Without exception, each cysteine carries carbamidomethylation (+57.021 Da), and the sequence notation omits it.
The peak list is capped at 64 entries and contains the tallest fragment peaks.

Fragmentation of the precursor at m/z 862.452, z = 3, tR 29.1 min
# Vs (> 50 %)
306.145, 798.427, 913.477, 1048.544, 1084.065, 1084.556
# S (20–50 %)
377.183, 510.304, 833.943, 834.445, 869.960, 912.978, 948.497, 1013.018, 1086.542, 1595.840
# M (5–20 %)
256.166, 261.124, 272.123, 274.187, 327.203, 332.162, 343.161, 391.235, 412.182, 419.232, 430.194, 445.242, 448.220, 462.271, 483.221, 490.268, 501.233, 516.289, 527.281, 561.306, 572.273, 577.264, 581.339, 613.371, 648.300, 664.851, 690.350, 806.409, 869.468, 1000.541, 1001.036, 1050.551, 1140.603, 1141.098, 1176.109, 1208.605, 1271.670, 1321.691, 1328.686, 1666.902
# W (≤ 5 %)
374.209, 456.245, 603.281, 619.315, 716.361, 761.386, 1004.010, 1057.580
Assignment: AYAIAAEASAAPGLGGKPMNMPIEVR
Chance of being right: 90%
Mods: none
Backbone bonds with an ion: 15 of 25
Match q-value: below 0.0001
From protein: DGPF domain protein (MXAN_5411, Q1D1B5)
Residues: 89-114
Measured neutral mass: 2584.334 Da
Order not fixed by the main ion series: A1-Y2, P12-L14, G16-K17, P18-M21, P22-E24, V25-R26
Peak identities: 274.187: y2+, 613.371: y5+, 1086.542: y9+, 1271.670: y11+, 1328.686: y12+, 664.851: y12++, 1595.840: y15+, 798.427: y15++, 1666.902: y16+, 833.943: y16++, 869.468: y17++, 912.978: y18++, 948.497: y19++, 1013.018: y20++, 1048.544: y21++, 1084.065: y22++, 1140.603: y23++, 1176.109: y24++, 306.145: b3+, 419.232: b4+, 490.268: b5+, 561.306: b6+, 690.350: b7+, 761.386: b8+, 1004.010: y20-H2O++, 391.235: a4+, 462.271: a5+, 256.166: int AIA, 327.203: int AIAA, 343.161: int AAEA, 510.304: int PGLGGK, 834.445: y16++ iso1, 913.477: y18++ iso1, 1141.098: y23++ iso1

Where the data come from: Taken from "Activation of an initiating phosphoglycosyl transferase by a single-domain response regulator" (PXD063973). Species sampled: Myxococcus xanthus DK 1622. The sample: strain: DK1622 background; material: cells. Proteolytic enzyme: trypsin. Run on Orbitrap Exploris 480, fragmented with HCD.